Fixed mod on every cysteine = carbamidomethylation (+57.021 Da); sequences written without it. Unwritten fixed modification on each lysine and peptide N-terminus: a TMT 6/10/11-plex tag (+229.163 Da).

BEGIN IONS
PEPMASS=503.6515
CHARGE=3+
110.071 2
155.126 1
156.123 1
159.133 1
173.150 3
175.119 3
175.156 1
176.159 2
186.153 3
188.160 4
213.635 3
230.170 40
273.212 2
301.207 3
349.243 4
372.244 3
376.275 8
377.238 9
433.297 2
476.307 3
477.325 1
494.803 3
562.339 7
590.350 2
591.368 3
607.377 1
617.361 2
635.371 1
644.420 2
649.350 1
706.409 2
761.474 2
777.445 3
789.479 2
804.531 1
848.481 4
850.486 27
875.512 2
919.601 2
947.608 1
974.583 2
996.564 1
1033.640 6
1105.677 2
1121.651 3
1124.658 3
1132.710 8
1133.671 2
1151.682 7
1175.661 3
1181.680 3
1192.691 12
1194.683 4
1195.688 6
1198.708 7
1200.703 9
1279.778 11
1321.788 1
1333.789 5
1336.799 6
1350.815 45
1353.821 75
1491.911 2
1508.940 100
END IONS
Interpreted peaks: y1 +K = 376.275 | y3 +GE = 562.339 | y4 +K = 919.601 | y5 +N = 1033.640 | y6 +V = 1132.710 | b1 +F = 377.238 | b2 +V = 476.307 | b3 +N = 590.350 | b4 +K = 947.608 | b6 +GE = 1133.671 | a1 = 349.243 | a6 = 1105.677 | p = 1508.940 | intact tag = 230.170
Possible identities: {"FVNKGEK": 0.90}
Modifications: only the fixed ones
Chemical formula: C61[13C]12H120N13[15N]3O17
Theoretical neutral mass: 1507.9331 Da
Cleavages seen: 5 of 6
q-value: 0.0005
Protein: H/ACA ribonucleoprotein complex subunit 2 (NHP2, Q9NX24)
Position in protein: 70-76
Residues the ladder does not order: G5-E6

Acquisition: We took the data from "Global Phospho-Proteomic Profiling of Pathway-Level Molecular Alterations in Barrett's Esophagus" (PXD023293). This one is from Homo sapiens. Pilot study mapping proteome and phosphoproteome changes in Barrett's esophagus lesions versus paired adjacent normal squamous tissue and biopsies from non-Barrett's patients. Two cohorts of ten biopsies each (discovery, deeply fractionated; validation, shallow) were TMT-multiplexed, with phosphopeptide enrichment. The sample: material: esophageal biopsy; multiplexed: Barrett's esophagus, paired adjacent normal and non-Barrett's control biopsies. Digestion enzyme: trypsin. Instrument: Q Exactive HF-X. Where isotope peaks gave a fragment's charge, it was converted to its singly charged m/z.